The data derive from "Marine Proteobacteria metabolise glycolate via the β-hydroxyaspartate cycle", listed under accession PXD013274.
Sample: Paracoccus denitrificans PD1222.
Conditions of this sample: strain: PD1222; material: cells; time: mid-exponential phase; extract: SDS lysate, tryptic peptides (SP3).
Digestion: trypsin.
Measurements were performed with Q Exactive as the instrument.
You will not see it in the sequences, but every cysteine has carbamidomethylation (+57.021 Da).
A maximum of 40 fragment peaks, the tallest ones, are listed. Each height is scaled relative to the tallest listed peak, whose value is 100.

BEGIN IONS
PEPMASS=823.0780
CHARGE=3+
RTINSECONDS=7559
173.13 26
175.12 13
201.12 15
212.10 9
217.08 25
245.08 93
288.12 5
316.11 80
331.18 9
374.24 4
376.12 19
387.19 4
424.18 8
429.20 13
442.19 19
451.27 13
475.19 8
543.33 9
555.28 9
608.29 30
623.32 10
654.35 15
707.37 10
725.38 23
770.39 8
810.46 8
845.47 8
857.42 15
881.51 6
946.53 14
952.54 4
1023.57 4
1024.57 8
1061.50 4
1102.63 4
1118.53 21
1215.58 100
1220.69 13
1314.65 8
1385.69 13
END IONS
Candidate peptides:
#1 DEALPAGTDLVAVPGGFSFGDYLR - very strong, 99%
Modifications: none; Precursor error: +2.2 ppm; Bond coverage: 13 of 23; Organism: Paracoccus denitrificans; Observed mass: 2466.212 Da
Assigned peaks: 175.12 -> y1, 212.10 -> PGG internal, 217.08 -> a2, 245.08 -> b2, 288.12 -> a3, 316.11 -> b3, 387.19 -> GTDL internal, 429.20 -> b4, 442.19 -> PAGTD internal, 451.27 -> y3, 555.28 -> PAGTDL internal, 608.29 -> y11(2+), 623.32 -> y5, 770.39 -> y6, 857.42 -> y7, 1061.50 -> y9, 1118.53 -> y10, 1215.58 -> y11, 1314.65 -> y12, 1385.69 -> y13